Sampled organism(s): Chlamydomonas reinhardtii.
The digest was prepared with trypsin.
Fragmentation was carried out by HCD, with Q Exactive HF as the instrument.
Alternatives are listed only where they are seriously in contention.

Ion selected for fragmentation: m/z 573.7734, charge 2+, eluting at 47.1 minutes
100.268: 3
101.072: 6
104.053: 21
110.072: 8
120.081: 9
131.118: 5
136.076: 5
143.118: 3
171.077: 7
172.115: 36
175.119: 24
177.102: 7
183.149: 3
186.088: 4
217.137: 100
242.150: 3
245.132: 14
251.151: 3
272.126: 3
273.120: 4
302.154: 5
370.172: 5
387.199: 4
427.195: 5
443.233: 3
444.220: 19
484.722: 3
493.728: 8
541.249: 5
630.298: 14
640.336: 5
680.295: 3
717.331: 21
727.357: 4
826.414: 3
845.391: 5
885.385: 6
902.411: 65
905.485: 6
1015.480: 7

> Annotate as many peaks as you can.
y1 +R 175.119; y3 +PD 387.199; y4 +G 444.220; y5 +W 630.298; y6 +S 717.331; y7 +Q 845.391; y8 +G 902.411; b2 +MI 245.132; b3 +G 302.154; y2-NH3 273.120; y3-NH3 370.172; y4-NH3 427.195; y8-NH3 885.385; a2 217.137; internal GQ 186.088; imm(Q) 101.072; imm(M) 104.053

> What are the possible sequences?
MIGQSWGPDR, high, 99%